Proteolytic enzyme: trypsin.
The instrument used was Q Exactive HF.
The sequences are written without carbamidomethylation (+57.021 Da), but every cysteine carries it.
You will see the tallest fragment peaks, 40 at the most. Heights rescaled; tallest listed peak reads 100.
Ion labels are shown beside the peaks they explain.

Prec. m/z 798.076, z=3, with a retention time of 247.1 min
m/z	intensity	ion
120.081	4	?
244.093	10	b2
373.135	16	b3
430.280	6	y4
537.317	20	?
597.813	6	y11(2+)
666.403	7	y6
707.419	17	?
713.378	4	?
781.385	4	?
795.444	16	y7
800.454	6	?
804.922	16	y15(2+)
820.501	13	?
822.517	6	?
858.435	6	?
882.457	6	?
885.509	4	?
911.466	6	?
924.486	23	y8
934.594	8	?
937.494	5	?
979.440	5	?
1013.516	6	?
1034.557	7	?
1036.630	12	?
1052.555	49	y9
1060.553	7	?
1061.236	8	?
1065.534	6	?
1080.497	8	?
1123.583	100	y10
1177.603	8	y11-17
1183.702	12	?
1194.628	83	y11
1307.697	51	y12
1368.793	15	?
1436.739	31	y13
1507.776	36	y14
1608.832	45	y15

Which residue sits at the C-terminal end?
R, arginine.

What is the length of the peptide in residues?
It contains 22 residues.

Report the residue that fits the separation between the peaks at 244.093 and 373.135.
The match is glutamate (E): gap 129.042, residue mass 129.043.

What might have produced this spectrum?
NEELAQVTAELAAQEEHVAALR (prob. 99%)

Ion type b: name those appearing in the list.
b2 and b3.

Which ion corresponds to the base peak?
The peak at m/z 1123.583 is y10: the last 10 residues (AQEEHVAALR), charge 1+.

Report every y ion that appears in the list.
y4, y6, y7, y8, y9, y10, y11, y12, y13, y14 and y15.